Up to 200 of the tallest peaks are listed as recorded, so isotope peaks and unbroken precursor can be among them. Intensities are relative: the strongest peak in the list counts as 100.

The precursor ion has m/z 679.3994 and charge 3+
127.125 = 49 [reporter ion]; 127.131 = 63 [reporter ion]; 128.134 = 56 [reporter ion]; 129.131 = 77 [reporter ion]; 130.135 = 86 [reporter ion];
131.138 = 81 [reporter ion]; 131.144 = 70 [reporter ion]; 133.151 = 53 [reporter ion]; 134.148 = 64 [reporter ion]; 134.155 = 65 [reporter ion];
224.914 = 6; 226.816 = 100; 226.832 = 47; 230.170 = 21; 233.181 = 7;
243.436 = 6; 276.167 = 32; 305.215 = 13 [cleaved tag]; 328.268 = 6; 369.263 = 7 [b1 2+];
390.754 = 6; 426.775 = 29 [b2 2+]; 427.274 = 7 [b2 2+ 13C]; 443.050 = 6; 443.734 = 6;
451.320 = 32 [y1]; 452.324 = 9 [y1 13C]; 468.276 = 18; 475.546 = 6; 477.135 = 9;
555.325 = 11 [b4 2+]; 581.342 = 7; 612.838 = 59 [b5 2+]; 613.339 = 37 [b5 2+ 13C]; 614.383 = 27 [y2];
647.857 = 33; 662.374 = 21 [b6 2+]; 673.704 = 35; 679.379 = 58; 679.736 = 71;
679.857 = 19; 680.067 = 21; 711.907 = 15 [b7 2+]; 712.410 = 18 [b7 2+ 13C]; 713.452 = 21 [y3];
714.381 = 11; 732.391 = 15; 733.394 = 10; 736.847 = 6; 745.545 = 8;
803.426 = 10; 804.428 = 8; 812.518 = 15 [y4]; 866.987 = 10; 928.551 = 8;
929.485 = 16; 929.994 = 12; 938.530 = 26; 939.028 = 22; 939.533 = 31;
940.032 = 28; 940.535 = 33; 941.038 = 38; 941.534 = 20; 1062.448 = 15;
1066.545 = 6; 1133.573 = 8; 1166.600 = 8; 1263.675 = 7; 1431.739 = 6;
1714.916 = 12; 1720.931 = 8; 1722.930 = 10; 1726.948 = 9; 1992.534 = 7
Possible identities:
1) (+304.21)-K(+304.21)DQEDVVYK(+304.21) [confident, 99%]
Calculated mass: 2035.1771 Da
Intensity explained: 52%
Cleavages seen: 7 of 8
Neutral mass: 2035.176 Da
Residues the ladder does not order: Q3-E4

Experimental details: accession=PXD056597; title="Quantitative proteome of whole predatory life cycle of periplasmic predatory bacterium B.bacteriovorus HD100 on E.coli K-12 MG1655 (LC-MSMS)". The sample analysed here came from Bdellovibrio bacteriovorus HD100. Experimental condition: strain: HD100 and K-12 MG1655; material: cell pellet; genotype: wild type; medium: Ca/HEPES buffer. For digestion, trypsin was used. Instrument = Orbitrap Fusion Lumos.